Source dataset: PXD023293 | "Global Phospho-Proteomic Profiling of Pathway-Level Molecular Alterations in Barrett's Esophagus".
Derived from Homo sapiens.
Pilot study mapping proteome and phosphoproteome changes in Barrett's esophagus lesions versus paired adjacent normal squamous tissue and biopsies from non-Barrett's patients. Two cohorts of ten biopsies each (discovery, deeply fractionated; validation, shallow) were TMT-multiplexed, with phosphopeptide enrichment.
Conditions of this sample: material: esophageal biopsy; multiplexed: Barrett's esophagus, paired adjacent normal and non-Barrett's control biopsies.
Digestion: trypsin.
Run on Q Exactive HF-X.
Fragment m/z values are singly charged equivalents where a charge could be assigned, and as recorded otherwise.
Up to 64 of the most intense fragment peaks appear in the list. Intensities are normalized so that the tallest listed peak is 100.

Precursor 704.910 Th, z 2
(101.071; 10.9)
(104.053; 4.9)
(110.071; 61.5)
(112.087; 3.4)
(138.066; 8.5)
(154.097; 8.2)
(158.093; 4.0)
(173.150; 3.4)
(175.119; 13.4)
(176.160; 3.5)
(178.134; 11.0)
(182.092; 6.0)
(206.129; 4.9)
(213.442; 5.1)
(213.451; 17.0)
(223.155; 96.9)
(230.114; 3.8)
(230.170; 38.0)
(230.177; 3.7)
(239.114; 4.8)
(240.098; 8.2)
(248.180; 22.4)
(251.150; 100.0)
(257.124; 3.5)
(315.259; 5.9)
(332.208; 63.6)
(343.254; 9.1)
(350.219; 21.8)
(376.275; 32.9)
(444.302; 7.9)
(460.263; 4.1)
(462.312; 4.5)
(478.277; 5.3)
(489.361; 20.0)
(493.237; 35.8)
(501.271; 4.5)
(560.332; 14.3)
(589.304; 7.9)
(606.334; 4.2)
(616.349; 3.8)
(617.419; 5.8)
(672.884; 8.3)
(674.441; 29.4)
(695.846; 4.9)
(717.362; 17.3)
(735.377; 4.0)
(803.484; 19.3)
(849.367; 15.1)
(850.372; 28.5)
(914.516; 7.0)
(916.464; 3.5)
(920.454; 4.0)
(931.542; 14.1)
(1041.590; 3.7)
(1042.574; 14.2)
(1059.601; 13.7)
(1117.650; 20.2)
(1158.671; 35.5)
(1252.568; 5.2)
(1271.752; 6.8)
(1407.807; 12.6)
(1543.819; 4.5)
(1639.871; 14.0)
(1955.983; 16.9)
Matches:
* HLVQQEGQLK(tmt) [0.99]
Molecular formula: C59[13C]4H106N17[15N]O18; Monoisotopic mass: 1407.8037 Da; Matched intensity: 64%; Protein's organism: Homo sapiens; Order not fixed by the main ion series: none
Peak labels:
101.07 immonium Q
110.07 immonium H
223.16 a2+
230.17 cleaved tag
251.15 b2+
257.12 int. QQ
332.21 b3-H2O+
350.22 b3+
376.28 y1+
460.26 b4-H2O+
478.28 b4+
489.36 y2+
589.30 b5-NH3+
606.33 b5+
617.42 y3+
674.44 y4+
717.36 b6-H2O+
735.38 b6+
803.48 y5+
914.52 y6-NH3+
920.45 b8+
931.54 y6+
1041.59 y7-H2O+
1042.57 y7-NH3+
1059.60 y7+
1158.67 y8+
1271.75 y9+